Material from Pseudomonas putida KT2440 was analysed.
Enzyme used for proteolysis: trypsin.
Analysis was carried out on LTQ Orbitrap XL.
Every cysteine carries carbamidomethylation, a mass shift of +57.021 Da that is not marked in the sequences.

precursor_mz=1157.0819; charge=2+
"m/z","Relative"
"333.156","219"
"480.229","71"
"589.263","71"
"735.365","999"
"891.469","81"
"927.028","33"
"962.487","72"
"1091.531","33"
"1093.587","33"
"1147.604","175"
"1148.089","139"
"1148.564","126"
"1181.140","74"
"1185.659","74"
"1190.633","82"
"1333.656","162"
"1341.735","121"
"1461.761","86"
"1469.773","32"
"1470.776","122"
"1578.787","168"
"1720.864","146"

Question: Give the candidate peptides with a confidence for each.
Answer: FNAFIMQKLEEAGVPTQFDK (almost certain)

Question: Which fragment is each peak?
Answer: y_6 735.365 | y_8 891.469 | y_9 962.487 | y_10 1091.531 | y_12 1333.656 | y_13 1461.761 | y_15 1720.864 | b_3 333.156 | b_4 480.229 | b_9 1093.587 | b_14 1578.787 | parent-H2O++ 1148.089 | parent-NH3++ 1148.564 | internal PTQFD 589.263

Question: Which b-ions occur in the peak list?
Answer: b3, b4, b9 and b14.

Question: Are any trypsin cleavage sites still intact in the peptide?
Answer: Total missed: 1 (after K8).

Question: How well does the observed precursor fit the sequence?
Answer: Calculation gives m/z 1157.0828, hence an error of -0.8 ppm.